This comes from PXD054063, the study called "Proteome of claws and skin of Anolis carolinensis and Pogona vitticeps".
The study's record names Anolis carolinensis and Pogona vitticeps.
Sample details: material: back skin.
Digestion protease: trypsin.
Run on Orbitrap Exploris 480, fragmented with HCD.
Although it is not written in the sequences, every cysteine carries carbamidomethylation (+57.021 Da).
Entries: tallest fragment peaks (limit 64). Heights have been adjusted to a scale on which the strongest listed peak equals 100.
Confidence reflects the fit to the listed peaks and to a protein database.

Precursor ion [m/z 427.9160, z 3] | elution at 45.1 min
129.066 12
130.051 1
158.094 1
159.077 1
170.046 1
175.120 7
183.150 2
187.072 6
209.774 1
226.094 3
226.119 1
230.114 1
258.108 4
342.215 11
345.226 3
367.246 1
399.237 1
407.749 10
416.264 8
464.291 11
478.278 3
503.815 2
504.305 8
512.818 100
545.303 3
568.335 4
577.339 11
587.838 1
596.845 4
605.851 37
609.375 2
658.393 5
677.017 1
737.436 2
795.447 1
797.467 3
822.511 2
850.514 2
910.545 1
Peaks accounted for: 175.120 [y1 +R]; 345.226 [y3 +GL]; 416.264 [y4 +A]; 545.303 [y5 +E]; 658.393 [y6 +I]; 407.749 [y7^2 +R]; 464.291 [y8^2 +I]; 512.818 [y9^2 +P]; 342.215 [y9^3]; 577.339 [y10^2 +E]; 605.851 [y11^2 +G]; 129.066 [b2 +AG]; 258.108 [b3 +E]; 737.436 [b7]; 158.094 [y1-17]; 399.237 [y4-17]; 797.467 [y7-17]; 910.545 [y8-17]; 503.815 [y9-18^2]; 504.305 [y9-17^2]; 568.335 [y10-18^2]; 596.845 [y11-18^2]; 230.114 [a3]; 159.077 [int GE-28]; 187.072 [int GE]; 367.246 [int PIR]; 609.375 [int PIRIE]
Top hit: AGEPIRIEAGLR
Confidence in the match: high, 99%
Elemental formula: C55H96N18O17
Calculated mass: 1280.7201 Da
Bond coverage: 10 of 11
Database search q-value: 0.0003
Precursor neutral mass: 1280.726 Da